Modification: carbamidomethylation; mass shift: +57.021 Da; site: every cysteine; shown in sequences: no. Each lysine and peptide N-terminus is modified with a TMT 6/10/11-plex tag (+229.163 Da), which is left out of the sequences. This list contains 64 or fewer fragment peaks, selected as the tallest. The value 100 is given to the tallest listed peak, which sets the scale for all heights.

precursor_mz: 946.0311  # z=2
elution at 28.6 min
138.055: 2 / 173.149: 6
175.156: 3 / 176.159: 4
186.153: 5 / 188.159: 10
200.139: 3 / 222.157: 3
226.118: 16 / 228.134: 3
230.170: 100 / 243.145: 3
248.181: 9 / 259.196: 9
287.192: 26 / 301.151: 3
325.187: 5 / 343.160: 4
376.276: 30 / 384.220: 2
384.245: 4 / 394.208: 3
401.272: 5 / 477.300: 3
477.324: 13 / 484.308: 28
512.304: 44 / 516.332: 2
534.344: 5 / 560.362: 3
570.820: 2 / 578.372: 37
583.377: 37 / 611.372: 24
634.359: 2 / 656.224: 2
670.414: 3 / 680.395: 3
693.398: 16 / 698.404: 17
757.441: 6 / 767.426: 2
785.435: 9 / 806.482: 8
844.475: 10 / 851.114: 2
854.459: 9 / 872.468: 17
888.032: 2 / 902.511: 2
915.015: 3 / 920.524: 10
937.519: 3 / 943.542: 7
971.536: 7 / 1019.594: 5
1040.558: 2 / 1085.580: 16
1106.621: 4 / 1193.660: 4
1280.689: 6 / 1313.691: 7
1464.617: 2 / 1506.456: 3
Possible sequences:
  GPQVSSSVNLDTTK (prob. 99%)
Mods: only the fixed ones | Molecular formula: C75[13C]8H141N19[15N]2O28 | Monoisotopic mass: 1890.0464 Da | Precursor error: +0.7 ppm | Matched intensity: 87% | Cleavages seen: 13 of 13 | Source protein: AHNAK nucleoprotein (Ahnak, A0ABK0LFP9) | Residues: 5394-5407 | Organism: Rattus norvegicus | Residues the ladder does not order: none
Peak identities: 200.14 = int(QV-CO) | 226.12 = int(PQ) | 228.13 = int(QV) | 230.17 = whole tag | 259.20 = a1 | 287.19 = b1 | 301.15 = int(SVN) | 325.19 = int(PQV) | 343.16 = int(NLD) | 376.28 = y1 | 384.25 = b2 | 477.32 = y2 | 484.31 = a3 | 512.30 = b3 | 560.36 = y3-H2O | 578.37 = y3 | 583.38 = a4 | 611.37 = b4 | 670.41 = a5 | 680.40 = b5-H2O | 693.40 = y4 | 698.40 = b5 | 757.44 = a6 | 767.43 = b6-H2O | 785.44 = b6 | 806.48 = y5 | 844.48 = a7 | 854.46 = b7-H2O | 872.47 = b7 | 902.51 = y6-H2O | 920.52 = y6 | 937.52 = prec-NH3(2+) | 943.54 = a8 | 971.54 = b8 | 1019.59 = y7 | 1085.58 = b9 | 1106.62 = y8 | 1193.66 = y9 | 1280.69 = y10 | 1313.69 = b11

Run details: organism=Rattus norvegicus. Conditions of this sample: material: whole brain. Proteolytic enzyme: trypsin. For these measurements the instrument was Orbitrap Fusion and fragmentation was done by HCD.